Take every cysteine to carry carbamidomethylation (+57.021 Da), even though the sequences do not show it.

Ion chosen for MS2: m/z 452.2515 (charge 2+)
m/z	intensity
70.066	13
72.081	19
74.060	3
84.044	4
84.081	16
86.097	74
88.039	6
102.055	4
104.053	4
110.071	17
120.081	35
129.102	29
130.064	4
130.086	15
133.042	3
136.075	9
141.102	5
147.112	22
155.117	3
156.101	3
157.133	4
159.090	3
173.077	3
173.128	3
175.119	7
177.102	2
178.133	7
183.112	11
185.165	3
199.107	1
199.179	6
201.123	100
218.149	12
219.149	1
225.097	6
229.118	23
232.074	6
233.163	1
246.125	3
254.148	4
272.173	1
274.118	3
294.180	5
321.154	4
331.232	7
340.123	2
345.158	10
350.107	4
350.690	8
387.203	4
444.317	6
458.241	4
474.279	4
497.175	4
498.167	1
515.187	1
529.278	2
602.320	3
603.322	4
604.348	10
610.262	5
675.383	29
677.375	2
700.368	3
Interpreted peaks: {"147.112": "y1 +K", "218.149": "y2 +A", "331.232": "y3 +L", "444.317": "y4 +L", "604.348": "y5 +C", "675.383": "y6 +A", "229.118": "b2 +DL", "129.102": "y1-18", "130.086": "y1-17", "88.039": "a1", "201.123": "a2", "232.074": "int(AC)", "246.125": "int(CL-28)", "274.118": "int(CL)", "345.158": "int(LAC)", "387.203": "int(CLL)", "458.241": "int(LACL)", "84.081": "imm(K-17)", "86.097": "imm(L/I)", "133.042": "imm(C(cam))"}
First choice: DLACLLAK
Probability: 0.99
Also possible: -
PTMs: only the fixed ones
Chemical formula: C39H70N10O12S
Calculated monoisotopic mass: 902.4895 Da
Error: -1.2 ppm
Intensity explained: 62%
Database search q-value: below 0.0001
Source protein: type I protein arginine methyltransferase (100122160, A0A7M7QAJ3)

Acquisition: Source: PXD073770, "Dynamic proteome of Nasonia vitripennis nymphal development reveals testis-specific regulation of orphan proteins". The specimen is from Nasonia vitripennis. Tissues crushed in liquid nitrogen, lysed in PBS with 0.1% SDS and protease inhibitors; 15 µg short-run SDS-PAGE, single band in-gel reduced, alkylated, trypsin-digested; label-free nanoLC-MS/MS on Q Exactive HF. The digestion used trypsin. The mass spectrometer used for acquisition was Q Exactive HF.